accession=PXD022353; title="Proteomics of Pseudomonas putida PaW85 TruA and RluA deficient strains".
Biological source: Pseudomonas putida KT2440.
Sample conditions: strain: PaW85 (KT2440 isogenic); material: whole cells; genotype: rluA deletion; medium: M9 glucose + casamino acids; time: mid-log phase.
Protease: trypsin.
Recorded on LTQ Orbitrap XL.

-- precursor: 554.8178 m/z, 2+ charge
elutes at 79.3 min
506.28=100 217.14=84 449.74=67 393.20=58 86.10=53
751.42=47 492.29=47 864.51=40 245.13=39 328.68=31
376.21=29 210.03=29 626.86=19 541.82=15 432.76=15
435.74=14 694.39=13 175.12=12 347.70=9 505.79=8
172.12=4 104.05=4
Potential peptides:
- MIIGPSHVVR	0.90
Modifications: none
Molecular formula: C49H85N15O12S
Error: -1.1 ppm
Bonds covered: 4 of 9
Protein match: Uncharacterized protein (PP_1788, Q88LY8)
Residues: 1-10
Species: Pseudomonas putida
Order taken from the database: M1-I2, P5-V9
Fragment matches: imm L/I (86.10); imm M (104.05); y1 (175.12); a2 (217.14); b2 (245.13); y6²⁺ (347.70); y7²⁺ (376.21); y8²⁺ (432.76); y6 (694.39); y7 (751.42); y8 (864.51)